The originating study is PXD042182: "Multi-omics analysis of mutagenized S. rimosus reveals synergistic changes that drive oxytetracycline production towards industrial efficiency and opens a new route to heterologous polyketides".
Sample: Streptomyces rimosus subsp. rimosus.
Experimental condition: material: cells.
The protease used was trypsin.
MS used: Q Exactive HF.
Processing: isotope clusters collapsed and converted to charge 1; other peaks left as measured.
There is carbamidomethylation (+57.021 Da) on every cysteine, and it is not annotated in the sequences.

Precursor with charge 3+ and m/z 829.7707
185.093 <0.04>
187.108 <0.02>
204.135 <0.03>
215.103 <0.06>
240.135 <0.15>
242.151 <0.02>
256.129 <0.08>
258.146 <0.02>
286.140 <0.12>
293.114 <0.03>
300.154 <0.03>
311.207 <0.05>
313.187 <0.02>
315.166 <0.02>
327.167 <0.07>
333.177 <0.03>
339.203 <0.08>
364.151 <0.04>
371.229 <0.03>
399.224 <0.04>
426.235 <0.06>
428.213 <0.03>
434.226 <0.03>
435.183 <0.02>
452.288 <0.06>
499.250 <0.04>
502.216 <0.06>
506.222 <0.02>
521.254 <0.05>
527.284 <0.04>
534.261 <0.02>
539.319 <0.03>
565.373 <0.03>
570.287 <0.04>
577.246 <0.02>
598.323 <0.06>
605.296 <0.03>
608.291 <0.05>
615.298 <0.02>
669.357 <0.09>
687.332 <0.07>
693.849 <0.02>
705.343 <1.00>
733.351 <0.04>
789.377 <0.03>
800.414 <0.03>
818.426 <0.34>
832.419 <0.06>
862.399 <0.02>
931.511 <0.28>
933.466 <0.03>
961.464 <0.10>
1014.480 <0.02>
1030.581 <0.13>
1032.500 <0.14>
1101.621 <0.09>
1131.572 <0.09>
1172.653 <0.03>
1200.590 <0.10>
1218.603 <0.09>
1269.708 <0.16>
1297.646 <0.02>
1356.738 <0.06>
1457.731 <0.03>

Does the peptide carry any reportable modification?
No modification to report.

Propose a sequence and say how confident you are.
1. VDALQAAYEAVSPAAVLLPSSTEGK (prob. 99%)

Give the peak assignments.
185.093 -> int(SP); 187.108 -> a2; 204.135 -> y2; 215.103 -> b2; 240.135 -> int(PAA); 242.151 -> int(LQ); 256.129 -> int(SPA); 258.146 -> a3; 286.140 -> b3; 293.114 -> int(YE); 300.154 -> int(DAL); 313.187 -> int(ALQ); 315.166 -> y3-H2O; 327.167 -> int(SPAA); 333.177 -> y3; 339.203 -> int(PAAV); 364.151 -> int(AYE); 371.229 -> a4; 399.224 -> b4; 428.213 -> int(DALQ); 434.226 -> y4; 452.288 -> int(PAAVL); 502.216 -> int(PSSTE); 521.254 -> y5; 527.284 -> b5; 565.373 -> int(PAAVLL); 598.323 -> b6; 608.291 -> y6; 669.357 -> b7; 687.332 -> y7-H2O; 705.343 -> y7; 800.414 -> y8-H2O; 818.426 -> y8; 832.419 -> b8; 931.511 -> y9; 933.466 -> a9; 961.464 -> b9; 1030.581 -> y10; 1032.500 -> b10; 1101.621 -> y11; 1131.572 -> b11; 1172.653 -> y12; 1200.590 -> b12-H2O; 1218.603 -> b12; 1269.708 -> y13; 1297.646 -> b13-H2O; 1356.738 -> y14; 1457.731 -> b15